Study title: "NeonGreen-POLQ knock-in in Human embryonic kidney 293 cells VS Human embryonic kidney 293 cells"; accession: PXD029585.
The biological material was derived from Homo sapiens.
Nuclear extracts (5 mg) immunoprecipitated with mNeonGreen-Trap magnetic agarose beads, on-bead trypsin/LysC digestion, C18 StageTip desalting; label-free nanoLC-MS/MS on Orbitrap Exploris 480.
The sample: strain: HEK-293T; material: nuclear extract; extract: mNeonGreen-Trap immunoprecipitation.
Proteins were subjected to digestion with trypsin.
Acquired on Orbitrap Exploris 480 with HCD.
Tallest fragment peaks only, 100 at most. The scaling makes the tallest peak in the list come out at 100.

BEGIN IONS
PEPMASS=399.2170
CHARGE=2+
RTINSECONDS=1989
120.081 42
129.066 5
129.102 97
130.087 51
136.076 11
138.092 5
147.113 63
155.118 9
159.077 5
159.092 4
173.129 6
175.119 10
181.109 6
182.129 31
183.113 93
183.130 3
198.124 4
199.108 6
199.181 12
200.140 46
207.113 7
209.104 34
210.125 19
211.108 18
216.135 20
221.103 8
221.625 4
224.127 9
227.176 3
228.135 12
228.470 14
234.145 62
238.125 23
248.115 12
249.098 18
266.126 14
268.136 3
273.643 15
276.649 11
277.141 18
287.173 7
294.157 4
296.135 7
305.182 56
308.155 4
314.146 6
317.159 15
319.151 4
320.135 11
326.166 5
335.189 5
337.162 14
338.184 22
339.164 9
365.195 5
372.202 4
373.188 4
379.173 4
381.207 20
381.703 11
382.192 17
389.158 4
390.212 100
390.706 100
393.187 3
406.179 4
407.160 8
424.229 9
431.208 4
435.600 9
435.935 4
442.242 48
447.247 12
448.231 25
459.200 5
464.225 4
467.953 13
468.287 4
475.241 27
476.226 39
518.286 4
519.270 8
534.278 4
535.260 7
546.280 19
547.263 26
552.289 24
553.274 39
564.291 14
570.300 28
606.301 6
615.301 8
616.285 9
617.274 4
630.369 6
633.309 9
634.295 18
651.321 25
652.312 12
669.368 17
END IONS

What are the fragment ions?
y1-H2O (129.102), y1-NH3 (130.087), y1 (147.113), int(AS) (159.077), int(HA-CO) (181.109), a2 (200.140), int(HA) (209.104), b2-H2O (210.125), b2-NH3 (211.108), y2-H2O (216.135), y4++ (221.625), b2 (228.135), y2 (234.145), b4-H2O++ (238.125), int(QH) (266.126), b5-H2O++ (273.643), y5-H2O++ (276.649), y5-NH3++ (277.141), y3-H2O (287.173), int(HAS) (296.135), y3 (305.182), b6-H2O++ (317.159), b6++ (326.166), y6++ (335.189), int(QHA) (337.162), b3-H2O (338.184), b3-NH3 (339.164), int(VQH) (365.195), precursor-H2O++ (390.212), precursor-NH3++ (390.706), y4-H2O (424.229), y4 (442.242), b4-H2O (475.241), b4-NH3 (476.226), b5-H2O (546.280), b5-NH3 (547.263), y5-H2O (552.289), y5-NH3 (553.274), b5 (564.291), y5 (570.300), b6-H2O (633.309), b6-NH3 (634.295), b6 (651.321), y6 (669.368)

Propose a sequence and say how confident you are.
QVQHASK
Match probability: 0.99
Next best: -

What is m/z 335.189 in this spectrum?
m/z: 335.189 | Ion: y6++ | Description: the last 6 residues (VQHASK), charge 2+